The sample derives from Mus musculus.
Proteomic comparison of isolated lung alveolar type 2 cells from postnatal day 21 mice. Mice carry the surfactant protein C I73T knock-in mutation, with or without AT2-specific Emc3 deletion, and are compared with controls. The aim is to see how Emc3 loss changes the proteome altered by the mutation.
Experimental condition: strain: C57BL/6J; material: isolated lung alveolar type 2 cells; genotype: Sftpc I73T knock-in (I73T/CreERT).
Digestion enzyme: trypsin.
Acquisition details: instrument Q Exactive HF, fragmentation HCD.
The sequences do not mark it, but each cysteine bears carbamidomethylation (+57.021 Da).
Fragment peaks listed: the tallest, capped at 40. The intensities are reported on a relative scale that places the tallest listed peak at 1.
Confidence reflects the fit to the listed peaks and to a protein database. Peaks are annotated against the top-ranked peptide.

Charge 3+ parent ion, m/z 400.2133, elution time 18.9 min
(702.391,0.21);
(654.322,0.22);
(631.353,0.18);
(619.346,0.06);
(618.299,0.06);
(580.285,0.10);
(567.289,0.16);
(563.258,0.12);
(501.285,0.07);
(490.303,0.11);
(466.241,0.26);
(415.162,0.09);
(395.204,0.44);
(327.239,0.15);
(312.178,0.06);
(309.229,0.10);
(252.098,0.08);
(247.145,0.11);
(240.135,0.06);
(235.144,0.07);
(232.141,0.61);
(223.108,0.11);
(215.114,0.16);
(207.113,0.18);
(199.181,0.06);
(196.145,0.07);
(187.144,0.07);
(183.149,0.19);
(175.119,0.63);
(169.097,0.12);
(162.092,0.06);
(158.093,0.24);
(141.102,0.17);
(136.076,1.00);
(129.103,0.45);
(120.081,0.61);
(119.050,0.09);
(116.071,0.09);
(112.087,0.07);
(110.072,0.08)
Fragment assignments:
112.087: imm R-NH3
136.076: imm Y
158.093: y1-NH3
175.119: y1
215.114: y2-NH3
232.141: y2
309.229: b3-H2O
327.239: b3
395.204: y3
466.241: y4
490.303: b4
563.258: y5-NH3
580.285: y5
619.346: b5
Best hit: KVVYENAYGR
Posterior probability: 99%
Other candidates: none found
Modified residues: none
Theoretical neutral mass: 1197.6142 Da
Share of listed intensity explained: 52%
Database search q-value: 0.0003
Source protein: Thioredoxin reductase 1, cytoplasmic (Txnrd1, Q9JMH6)
Position in protein: 238-247
Protein's organism: Mus musculus
Neutral mass: 1197.618 Da
Order not fixed by the main ion series: K1-V3